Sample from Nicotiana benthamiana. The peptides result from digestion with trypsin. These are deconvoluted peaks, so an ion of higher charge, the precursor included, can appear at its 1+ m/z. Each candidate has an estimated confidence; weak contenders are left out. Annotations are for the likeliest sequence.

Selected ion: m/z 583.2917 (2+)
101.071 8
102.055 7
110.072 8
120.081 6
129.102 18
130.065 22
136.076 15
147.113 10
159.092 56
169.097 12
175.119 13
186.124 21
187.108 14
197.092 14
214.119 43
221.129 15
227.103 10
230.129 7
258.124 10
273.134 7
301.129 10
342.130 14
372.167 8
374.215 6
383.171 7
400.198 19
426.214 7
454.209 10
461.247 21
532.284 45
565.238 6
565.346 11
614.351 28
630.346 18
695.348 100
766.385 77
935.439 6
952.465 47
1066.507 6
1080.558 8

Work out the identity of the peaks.
ion	m/z
y1+	175.119
y3+	374.215
y4+	461.247
y5+	532.284
y6+	695.348
y7+	766.385
y8+	952.465
y9+	1066.507
b2+	214.119
b3+	400.198
y8-NH3+	935.439
b2-NH3+	197.092
b3-NH3+	383.171
b4-NH3+	454.209
a2+	186.124
internal WA-CO	230.129
internal WA	258.124
internal NW-CO	273.134
internal NW	301.129
internal NWA	372.167
Q immonium	101.071
Y immonium	136.076
W immonium	159.092

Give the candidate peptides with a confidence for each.
VNWAYASAQR
Assignment confidence: very high
Next best: nothing close